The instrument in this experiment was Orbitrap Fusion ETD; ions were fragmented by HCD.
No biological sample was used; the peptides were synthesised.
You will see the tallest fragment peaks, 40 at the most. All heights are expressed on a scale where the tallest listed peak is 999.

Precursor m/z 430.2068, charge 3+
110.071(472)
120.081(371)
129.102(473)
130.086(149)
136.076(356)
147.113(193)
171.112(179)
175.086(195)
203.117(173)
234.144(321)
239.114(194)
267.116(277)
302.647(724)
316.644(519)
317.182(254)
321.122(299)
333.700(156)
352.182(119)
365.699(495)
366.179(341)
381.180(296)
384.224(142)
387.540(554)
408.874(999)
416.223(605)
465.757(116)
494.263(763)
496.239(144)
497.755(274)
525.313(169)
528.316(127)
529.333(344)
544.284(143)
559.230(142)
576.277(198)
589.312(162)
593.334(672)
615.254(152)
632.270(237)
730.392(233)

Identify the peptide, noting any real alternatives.
M(ox)FYTHVLM(ox)SK - confident, 99%

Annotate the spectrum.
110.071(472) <imm H>
120.081(371) <imm F>
129.102(473) <y1-H2O>
130.086(149) <y1-NH3>
136.076(356) <imm Y>
147.113(193) <y1>
171.112(179) <?>
175.086(195) <?>
203.117(173) <?>
234.144(321) <y2>
239.114(194) <int. TH>
267.116(277) <a2>
302.647(724) <?>
316.644(519) <?>
317.182(254) <y3-CH4SO>
321.122(299) <?>
333.700(156) <y6-CH4SO^2+>
352.182(119) <?>
365.699(495) <y6^2+>
366.179(341) <?>
381.180(296) <y3>
384.224(142) <y7-CH4SO^2+>
387.540(554) <?>
408.874(999) <precursor-CH4SO^3+>
416.223(605) <y7^2+>
465.757(116) <y8-CH4SO^2+>
494.263(763) <y4>
496.239(144) <?>
497.755(274) <y8^2+>
525.313(169) <?>
528.316(127) <?>
529.333(344) <y5-CH4SO>
544.284(143) <?>
559.230(142) <?>
576.277(198) <?>
589.312(162) <?>
593.334(672) <y5>
615.254(152) <?>
632.270(237) <?>
730.392(233) <y6>

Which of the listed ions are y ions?
y1, y2, y3, y4, y5, y6, y7 and y8.

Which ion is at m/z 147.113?
Identity of m/z 147.113: y1 - the last residue (K), charge 1+.

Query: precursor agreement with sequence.
Calc. m/z 430.2070, error -0.5 ppm.